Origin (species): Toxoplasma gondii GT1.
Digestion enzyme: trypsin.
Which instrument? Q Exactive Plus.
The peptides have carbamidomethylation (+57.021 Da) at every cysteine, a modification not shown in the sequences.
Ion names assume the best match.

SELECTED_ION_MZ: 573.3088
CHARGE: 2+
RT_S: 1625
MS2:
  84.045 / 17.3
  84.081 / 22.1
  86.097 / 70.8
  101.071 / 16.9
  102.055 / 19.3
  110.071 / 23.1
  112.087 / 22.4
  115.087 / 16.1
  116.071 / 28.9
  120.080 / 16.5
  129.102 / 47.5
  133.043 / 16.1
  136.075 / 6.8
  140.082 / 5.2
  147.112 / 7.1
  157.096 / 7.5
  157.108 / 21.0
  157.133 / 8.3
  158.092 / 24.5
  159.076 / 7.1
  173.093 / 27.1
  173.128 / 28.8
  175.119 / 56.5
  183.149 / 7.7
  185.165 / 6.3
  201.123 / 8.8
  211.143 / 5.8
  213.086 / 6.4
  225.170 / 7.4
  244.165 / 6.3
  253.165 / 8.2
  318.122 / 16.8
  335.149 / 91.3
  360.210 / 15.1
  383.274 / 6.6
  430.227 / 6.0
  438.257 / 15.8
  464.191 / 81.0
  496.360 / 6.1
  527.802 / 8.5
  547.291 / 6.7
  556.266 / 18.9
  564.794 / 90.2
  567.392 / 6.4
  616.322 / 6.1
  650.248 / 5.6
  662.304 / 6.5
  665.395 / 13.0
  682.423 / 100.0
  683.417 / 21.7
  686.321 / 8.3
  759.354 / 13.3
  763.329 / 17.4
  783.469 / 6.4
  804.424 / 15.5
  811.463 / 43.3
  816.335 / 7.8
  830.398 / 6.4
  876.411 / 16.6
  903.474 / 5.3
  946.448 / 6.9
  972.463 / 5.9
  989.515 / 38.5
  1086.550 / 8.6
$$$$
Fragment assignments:
- 175.119: y1
- 335.149: y2
- 464.191: y3
- 650.248: y5
- 763.329: y6
- 876.411: y7
- 989.515: y8
- 383.274: b3
- 496.360: b4
- 567.392: b5
- 682.423: b6
- 811.463: b7
- 157.108: y1-H2O
- 158.092: y1-NH3
- 318.122: y2-NH3
- 972.463: y8-NH3
- 253.165: b2-NH3
- 665.395: b6-NH3
- 783.469: a7
- 564.794: parent-NH3++
- 84.045: imm. E-H2O
- 86.097: imm. L/I
- 102.055: imm. E
- 112.087: imm. R-NH3
- 133.043: imm. C(cam)
Possible peptides:
1) RLILADECR 0.99
Modified residues: only the fixed ones
Chemical formula: C47H84N16O15S
Calculated mass: 1144.6023 Da
Precursor error: +0.7 ppm
Explained intensity: 62%
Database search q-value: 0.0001
Organism: Toxoplasma gondii